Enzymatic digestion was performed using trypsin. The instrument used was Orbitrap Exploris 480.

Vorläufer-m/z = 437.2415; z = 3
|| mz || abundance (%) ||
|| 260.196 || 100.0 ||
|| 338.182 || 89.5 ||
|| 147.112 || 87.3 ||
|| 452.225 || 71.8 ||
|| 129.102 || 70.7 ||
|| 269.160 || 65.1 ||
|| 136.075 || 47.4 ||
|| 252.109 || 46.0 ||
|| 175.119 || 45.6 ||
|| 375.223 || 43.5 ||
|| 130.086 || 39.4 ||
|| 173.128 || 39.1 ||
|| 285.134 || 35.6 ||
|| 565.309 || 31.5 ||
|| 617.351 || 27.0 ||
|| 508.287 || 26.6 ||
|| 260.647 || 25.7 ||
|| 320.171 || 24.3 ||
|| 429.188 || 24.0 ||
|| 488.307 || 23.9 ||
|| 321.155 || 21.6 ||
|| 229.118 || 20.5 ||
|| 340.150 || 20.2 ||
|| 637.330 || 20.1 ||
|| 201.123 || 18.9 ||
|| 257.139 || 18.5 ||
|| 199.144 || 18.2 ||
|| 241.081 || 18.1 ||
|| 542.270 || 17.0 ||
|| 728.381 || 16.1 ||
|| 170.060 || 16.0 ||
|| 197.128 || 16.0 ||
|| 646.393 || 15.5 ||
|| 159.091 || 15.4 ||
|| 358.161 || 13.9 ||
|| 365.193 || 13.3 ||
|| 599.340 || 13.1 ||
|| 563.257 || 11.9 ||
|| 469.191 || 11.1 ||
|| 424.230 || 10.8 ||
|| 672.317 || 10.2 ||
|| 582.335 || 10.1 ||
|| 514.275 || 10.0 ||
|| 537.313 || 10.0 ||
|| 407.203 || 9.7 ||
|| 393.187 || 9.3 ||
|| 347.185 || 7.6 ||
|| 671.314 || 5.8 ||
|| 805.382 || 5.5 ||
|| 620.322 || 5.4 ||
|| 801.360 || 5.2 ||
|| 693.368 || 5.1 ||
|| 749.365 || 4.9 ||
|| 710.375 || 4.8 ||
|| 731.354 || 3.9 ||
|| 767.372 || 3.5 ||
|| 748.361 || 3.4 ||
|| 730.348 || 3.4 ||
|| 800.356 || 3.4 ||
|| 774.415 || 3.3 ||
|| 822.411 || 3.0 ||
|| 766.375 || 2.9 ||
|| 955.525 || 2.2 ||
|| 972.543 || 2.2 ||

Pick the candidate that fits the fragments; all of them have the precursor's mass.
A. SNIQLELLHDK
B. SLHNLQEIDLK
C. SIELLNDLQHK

B
Matching b and y ions: 1 for A, 13 for B and 2 for C.

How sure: almost certain, 99%
Ions assigned:
129.102,y1-H2O
130.086,y1-NH3
147.112,y1
173.128,a2
201.123,b2
229.118,internal ID
252.109,internal HN
260.196,y2
320.171,b3-H2O
338.182,b3
340.150,internal EID-H2O
347.185,b6^2+
358.161,internal EID
365.193,internal LHN
375.223,y3
424.230,a4
452.225,b4
488.307,y4
537.313,a5
565.309,b5
599.340,y5-H2O
617.351,y5
693.368,b6
728.381,y6-NH3
805.382,b7-NH3
822.411,b7
972.543,y8